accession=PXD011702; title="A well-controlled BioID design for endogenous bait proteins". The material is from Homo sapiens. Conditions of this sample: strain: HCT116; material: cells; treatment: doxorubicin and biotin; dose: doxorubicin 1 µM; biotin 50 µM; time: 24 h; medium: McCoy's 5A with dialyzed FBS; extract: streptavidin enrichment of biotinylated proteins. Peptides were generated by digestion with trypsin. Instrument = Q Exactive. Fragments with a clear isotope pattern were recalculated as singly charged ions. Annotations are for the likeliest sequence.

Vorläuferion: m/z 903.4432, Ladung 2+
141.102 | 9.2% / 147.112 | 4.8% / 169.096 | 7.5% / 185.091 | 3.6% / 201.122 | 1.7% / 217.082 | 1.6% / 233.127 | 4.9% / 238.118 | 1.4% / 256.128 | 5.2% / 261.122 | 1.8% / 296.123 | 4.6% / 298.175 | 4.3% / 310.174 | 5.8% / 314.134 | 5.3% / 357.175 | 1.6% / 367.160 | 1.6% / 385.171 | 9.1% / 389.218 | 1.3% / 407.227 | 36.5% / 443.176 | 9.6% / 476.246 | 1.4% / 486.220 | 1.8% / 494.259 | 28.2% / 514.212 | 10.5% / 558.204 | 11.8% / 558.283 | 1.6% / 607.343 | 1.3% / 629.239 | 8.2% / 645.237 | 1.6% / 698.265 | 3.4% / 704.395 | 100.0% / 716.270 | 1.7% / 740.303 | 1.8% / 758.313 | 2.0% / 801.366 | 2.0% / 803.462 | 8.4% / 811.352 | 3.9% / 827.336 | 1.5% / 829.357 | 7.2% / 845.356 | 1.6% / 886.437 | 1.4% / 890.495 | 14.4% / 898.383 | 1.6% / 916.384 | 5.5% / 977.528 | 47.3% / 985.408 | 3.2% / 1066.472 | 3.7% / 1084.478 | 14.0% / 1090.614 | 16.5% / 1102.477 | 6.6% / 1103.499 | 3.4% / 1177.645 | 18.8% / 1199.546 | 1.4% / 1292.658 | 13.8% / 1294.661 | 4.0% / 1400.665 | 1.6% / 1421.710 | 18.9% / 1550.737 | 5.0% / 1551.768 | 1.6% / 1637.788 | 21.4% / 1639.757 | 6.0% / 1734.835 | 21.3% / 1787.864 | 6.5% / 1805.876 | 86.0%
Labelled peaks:
y1 147.112
y2 310.174
y3 407.227
y4 494.259
y5 607.343
y6 704.395
y7 803.462
y8 890.495
y9 977.528
y10 1090.614
y11 1177.645
y12 1292.658
y13 1421.710
y15 1637.788
y16 1734.835
b2 169.096
b3 256.128
b4 385.171
b5 514.212
b6 629.239
b7 716.270
b8 829.357
b9 916.384
b11 1102.477
b12 1199.546
y3-H2O 389.218
y4-H2O 476.246
b3-H2O 238.118
b4-H2O 367.160
b7-H2O 698.265
b8-H2O 811.352
b9-H2O 898.383
b10-H2O 985.408
b11-H2O 1084.478
a2 141.102
a4 357.175
a5 486.220
p 1805.876
internal PS 185.091
internal SL 201.122
internal SE 217.082
internal PY-CO 233.127
internal PY 261.122
internal PSE-H2O 296.123
internal PIS 298.175
internal PSE 314.134
internal PSEE 443.176
internal PSEED 558.204
internal PSEEDS 645.237
Assignment: APSEEDSLSSVPISPYK (0.99)
Modified residues: none | Chemical formula: C79H124N18O30 | Calculated monoisotopic mass: 1804.8731 Da | Precursor mass error: -0.7 ppm | Explained intensity: 93% | Residues the ladder does not order: none